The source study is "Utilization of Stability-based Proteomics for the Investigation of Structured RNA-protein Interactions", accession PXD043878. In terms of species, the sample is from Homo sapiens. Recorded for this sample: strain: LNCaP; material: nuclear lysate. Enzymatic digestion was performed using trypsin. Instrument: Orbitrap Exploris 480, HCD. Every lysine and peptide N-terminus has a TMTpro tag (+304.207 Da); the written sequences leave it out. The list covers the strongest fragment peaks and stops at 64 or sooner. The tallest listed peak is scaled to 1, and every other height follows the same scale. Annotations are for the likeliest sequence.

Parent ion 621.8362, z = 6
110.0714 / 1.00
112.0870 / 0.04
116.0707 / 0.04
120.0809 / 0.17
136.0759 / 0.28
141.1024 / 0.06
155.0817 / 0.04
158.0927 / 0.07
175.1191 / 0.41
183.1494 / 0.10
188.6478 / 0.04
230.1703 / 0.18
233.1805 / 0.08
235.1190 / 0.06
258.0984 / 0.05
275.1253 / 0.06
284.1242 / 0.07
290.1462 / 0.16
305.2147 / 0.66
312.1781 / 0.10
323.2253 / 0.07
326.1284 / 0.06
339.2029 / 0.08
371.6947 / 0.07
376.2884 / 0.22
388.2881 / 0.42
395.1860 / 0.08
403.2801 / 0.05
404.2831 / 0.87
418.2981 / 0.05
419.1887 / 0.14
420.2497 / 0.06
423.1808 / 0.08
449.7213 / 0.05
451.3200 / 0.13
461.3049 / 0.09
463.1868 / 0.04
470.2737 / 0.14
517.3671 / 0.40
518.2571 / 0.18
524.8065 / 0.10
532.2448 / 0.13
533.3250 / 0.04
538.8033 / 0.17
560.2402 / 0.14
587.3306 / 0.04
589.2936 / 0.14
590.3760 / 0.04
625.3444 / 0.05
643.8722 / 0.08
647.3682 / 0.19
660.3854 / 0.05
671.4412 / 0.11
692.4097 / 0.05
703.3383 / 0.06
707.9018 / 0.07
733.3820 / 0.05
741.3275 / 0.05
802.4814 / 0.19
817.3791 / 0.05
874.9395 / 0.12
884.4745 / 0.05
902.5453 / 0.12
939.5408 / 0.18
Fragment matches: 175.1191 -> y1, 290.1462 -> y2, 419.1887 -> y3, 518.2571 -> y4, 589.2936 -> y5, 703.3383 -> y6, 817.3791 -> y7, 625.3444 -> y8++, 733.3820 -> y10++, 874.9395 -> y13++, 404.2831 -> b1, 517.3671 -> b2, 671.4412 -> b4, 802.4814 -> b5, 939.5408 -> b6, 470.2737 -> b6++, 538.8033 -> b7++, 587.3306 -> b8++, 643.8722 -> b9++, 707.9018 -> b10++, 158.0927 -> y1-NH3, 376.2884 -> a1, 155.0817 -> internal PG, 235.1190 -> internal HP, 275.1253 -> internal HH, 284.1242 -> internal PAD, 326.1284 -> internal GMH, 339.2029 -> internal PIQ, 423.1808 -> internal PGMH, 463.1868 -> internal GMHH, 560.2402 -> internal PGMHH, 692.4097 -> internal QMK, 902.5453 -> internal PIQMK, 110.0714 -> immonium H, 112.0870 -> immonium R-NH3, 305.2147 -> tag ion
ID: VLPGMHHPIQMKPADSEKNNAVEDR 0.99
Monoisotopic mass: 3724.9963 Da; Bond coverage: 19 of 24; Species: Homo sapiens; Precursor neutral mass: 3724.974 Da; Residues the ladder does not order: P3-G4, M11-K12, P13-D15, S16-E17